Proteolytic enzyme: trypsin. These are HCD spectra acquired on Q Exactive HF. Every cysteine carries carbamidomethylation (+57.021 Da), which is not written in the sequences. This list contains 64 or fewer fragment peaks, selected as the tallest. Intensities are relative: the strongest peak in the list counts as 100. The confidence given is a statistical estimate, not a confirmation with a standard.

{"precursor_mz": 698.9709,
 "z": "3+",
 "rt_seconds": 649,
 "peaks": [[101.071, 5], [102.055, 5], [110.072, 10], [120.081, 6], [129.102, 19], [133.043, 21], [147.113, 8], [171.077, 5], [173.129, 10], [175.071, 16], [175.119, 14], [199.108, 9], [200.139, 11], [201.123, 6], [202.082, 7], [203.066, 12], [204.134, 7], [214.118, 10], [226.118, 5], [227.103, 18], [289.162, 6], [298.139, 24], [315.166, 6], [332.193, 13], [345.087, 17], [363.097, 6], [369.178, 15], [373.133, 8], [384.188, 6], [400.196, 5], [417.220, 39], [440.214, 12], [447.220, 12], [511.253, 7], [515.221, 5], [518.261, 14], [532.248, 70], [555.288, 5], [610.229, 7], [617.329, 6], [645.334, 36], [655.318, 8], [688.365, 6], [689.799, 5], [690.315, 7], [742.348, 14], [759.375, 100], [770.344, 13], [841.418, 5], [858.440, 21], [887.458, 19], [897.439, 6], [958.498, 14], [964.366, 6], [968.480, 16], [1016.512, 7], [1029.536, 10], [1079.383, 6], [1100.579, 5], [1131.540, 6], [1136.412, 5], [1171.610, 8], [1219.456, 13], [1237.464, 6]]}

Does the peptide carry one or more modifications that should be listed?
No modification to report.

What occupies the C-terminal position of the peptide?
That is arginine (R).

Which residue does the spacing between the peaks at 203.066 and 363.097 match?
That is a gap of 160.031, so it matches cysteine (C) with carbamidomethylation (residue mass 160.031).

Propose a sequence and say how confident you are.
DSCTENKEDGTVNIDQNR (confidence 99%)

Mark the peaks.
imm. Q 101.071
imm. E 102.055
imm. C(cam) 133.043
TV-CO internal 173.129
a2 175.071
y1 175.119
TV internal 201.123
b2 203.066
VN internal 214.118
y2 289.162
TVN internal 315.166
b3-H2O 345.087
b3 363.097
y3-NH3 400.196
y3 417.220
y4-NH3 515.221
y4 532.248
b11-H2O(2+) 610.229
y5 645.334
y6-NH3 742.348
y6 759.375
y7-NH3 841.418
y7 858.440
b8 964.366
y9 1016.512
y10 1131.540
b10 1136.412
b11-H2O 1219.456
b11 1237.464

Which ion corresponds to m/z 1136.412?
That's b10 at m/z 1136.412, in other words the first 10 residues (DSCTENKEDG), charge 1+.

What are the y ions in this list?
y1, y2, y3, y4, y5, y6, y7, y9 and y10.